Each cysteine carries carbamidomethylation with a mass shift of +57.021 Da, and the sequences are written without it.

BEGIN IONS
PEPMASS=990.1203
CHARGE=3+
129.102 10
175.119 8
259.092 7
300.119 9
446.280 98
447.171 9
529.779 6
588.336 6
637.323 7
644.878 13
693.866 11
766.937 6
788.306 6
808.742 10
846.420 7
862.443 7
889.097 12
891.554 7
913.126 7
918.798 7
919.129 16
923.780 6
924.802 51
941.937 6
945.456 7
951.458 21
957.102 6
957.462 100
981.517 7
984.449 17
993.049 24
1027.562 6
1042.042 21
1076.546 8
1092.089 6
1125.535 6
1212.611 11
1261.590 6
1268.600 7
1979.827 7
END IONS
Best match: unknown

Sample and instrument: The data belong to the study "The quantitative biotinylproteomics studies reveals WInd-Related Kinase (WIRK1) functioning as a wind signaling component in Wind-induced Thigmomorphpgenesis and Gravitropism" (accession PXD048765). Sample organism: Arabidopsis thaliana. Conditions of this sample: material: aerial parts; treatment: wind 4 m/s for 5 min; genotype: MKK1-TurboID transgenic. Measurements were performed with Orbitrap Fusion Lumos as the instrument.